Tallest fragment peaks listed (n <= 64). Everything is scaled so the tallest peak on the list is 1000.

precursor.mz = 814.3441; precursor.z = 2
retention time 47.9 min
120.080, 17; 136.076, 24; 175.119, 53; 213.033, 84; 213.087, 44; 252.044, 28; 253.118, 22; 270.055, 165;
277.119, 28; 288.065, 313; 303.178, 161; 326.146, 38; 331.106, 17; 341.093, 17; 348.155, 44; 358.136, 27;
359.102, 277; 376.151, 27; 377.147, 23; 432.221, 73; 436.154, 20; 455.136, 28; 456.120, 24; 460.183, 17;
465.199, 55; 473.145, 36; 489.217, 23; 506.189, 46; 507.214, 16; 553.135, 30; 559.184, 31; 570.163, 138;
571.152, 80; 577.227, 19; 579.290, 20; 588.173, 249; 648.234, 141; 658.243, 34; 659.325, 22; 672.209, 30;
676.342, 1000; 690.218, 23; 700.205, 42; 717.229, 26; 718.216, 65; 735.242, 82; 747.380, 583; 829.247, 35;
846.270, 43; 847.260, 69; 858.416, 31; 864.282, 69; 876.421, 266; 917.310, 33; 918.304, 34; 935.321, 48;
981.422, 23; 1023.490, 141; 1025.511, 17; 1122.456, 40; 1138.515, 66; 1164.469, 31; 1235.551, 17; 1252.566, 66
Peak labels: 676.342 = y5, 747.380 = y6, 876.421 = y7, 588.173 = b6-NH3, 303.178 = y2, 1023.490 = y8, 735.242 = b7-NH3, 432.221 = y3, 864.282 = b8-NH3, 1252.566 = y10, 1138.515 = y9, 175.119 = y1, 935.321 = b9-NH3, 506.189 = int(NDFE), 348.155 = int(FEA), 473.145 = b5-NH3, 858.416 = y7-H2O, 277.119 = int(FE), 358.136 = int(GAND), 377.147 = int(NDF), 579.290 = y4, 120.080 = imm F
Best candidate: C(+57.02)SGANDFEAPFEQR (99%)
Modifications: carbamidomethylation on C1
Calculated monoisotopic mass: 1626.6733 Da
Precursor mass error: +0.2 ppm
Intensity explained: 58%
Species: Homo sapiens
Observed mass: 1626.674 Da
Order taken from the database: C1-A4

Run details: The sample analysed here came from Homo sapiens. Peptide fragmentation: HCD.